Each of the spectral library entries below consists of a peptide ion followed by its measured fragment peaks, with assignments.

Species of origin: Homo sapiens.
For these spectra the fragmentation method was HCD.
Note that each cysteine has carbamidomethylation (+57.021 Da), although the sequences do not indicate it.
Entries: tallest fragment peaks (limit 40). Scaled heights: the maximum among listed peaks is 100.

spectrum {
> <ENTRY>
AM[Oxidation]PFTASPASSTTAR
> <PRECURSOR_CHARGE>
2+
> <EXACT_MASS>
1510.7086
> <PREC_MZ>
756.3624
m/z,Abund,annotation
120.081,3,imm F
138.055,63,
138.065,4,
175.119,5,y1
202.054,16,
211.238,2,
217.134,39,int. PF-28
219.079,11,b2
245.129,23,int. PF
261.880,2,
266.638,2,
269.967,2,
284.010,5,
302.151,3,
315.040,4,
321.988,2,
328.166,17,int. PFT-18
338.570,2,
346.177,19,int. PFT
380.161,3,
399.203,10,b4-64
417.217,4,int. PFTA
448.252,2,y4
462.376,2,
486.236,10,
490.122,2,
494.867,2,
504.248,4,int. PFTAS
536.288,3,
571.290,4,b6-64
622.319,4,y6
638.321,4,y13-18^2
658.322,4,b7-64
773.391,4,
790.406,100,y8
877.440,56,y9
948.474,33,y10
1024.975,3,
1049.524,52,y11
1293.639,34,y13
}
Estimated confidence: 99%